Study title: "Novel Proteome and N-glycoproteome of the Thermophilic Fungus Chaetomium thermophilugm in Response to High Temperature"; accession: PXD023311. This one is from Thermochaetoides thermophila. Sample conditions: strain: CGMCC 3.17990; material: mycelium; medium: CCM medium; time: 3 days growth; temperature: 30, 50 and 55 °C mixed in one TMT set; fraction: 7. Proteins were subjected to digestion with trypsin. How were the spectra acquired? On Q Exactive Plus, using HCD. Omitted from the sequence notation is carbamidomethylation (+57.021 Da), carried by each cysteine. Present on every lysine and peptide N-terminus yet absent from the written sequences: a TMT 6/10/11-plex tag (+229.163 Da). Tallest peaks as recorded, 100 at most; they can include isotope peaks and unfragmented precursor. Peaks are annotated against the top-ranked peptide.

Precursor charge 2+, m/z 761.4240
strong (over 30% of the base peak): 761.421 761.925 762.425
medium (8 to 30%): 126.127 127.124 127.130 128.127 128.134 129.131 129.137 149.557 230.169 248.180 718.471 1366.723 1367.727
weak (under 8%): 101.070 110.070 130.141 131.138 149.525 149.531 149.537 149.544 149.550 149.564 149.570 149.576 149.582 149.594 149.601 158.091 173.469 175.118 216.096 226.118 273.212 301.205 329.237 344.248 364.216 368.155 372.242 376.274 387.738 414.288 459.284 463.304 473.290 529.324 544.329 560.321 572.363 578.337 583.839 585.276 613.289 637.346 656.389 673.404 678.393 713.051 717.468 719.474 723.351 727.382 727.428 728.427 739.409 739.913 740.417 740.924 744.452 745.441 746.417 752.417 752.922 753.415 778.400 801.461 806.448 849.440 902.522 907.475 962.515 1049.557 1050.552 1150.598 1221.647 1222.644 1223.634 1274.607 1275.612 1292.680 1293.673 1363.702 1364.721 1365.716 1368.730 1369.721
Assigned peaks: y1 175.118; y8 778.400; y9 849.440; y10 962.515; y11 1049.557; y12 1150.598; y13 1221.647; b1 301.205; b2 372.242; b3 473.290; b4 560.321; b5 673.404; b7 801.461; y1-NH3 158.091; a1 273.212; a2 344.248; precursor-H2O^2 752.417; precursor^2 761.421; tag ion 230.169; tag reporter 126.127; tag reporter 127.124; tag reporter 127.130; tag reporter 128.127; tag reporter 128.134; tag reporter 129.131; tag reporter 129.137; tag reporter 130.141; tag reporter 131.138; precursor-H2O^2 iso1 752.922; precursor^2 iso1 761.925; precursor^2 iso2 762.425; y11 iso1 1050.552; y13 iso1 1222.644
Peptide candidates: {"AATSLAGTLTSSGR": "99%"}
Precursor mass error: -1.8 ppm | Share of listed intensity explained: 64% | Bonds covered: 8 of 13 | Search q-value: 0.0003 | Organism: Chaetomium thermophilum | Observed mass: 1520.833 Da | Order not fixed by the main ion series: T8-G13